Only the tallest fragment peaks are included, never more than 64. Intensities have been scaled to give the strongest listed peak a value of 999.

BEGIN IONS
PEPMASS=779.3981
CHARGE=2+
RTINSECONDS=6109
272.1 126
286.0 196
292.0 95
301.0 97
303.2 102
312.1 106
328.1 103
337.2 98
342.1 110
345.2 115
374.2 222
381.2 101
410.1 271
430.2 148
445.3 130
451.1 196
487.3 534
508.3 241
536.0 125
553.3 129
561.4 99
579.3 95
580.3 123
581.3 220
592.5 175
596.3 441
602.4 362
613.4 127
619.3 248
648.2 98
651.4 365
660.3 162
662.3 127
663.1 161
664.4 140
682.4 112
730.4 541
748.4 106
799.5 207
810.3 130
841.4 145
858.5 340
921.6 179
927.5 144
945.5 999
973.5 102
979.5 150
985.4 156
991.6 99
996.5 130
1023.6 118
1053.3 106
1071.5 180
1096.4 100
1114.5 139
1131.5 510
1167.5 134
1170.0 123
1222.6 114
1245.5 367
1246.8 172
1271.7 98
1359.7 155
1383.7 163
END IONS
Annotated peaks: 303.2 -> y2 +QR, 374.2 -> y3 +A, 487.3 -> y4 +L, 602.4 -> y5 +D, 730.4 -> y6 +Q, 858.5 -> y7 +Q, 945.5 -> y8 +S, 1131.5 -> y9 +W, 1245.5 -> y10 +N, 613.4 -> b5, 1071.5 -> b9, 1383.7 -> b12 +LAQ, 841.4 -> y7-NH3, 927.5 -> y8-H2O, 1114.5 -> y9-NH3, 596.3 -> b5-NH3, 810.3 -> b7-H2O, 1167.5 -> b10-NH3
Candidate: QALNWSQQDLAQR [99%]
Elemental formula: C66H104N22O22; Theoretical neutral mass: 1556.7696 Da; Bond coverage: 10 of 12; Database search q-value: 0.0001; Protein: Helix-turn-helix family protein (CGC20_9230, A0A3S7WV69); Taxon: Leishmania donovani; Measured neutral mass: 1556.782 Da

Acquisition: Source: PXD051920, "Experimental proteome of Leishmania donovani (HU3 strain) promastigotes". Source organism: Leishmania donovani. Mid-log promastigotes lysed in SDS/urea buffer; S-Trap trypsin digestion or short-run SDS-PAGE in-gel digestion with trypsin or chymotrypsin; C18 desalting; nanoLC (180 min gradient, C18) on LTQ-Orbitrap Velos Pro, top-20 DDA with dynamic exclusion. Sample details: strain: HU3; material: promastigote cells; time: mid-logarithmic growth phase; medium: RPMI with 10% fetal bovine serum and hemin. The digest was prepared with trypsin. Instrument: LTQ Orbitrap Velos. Low-resolution MS/MS; allow 0.5 m/z on fragment masses.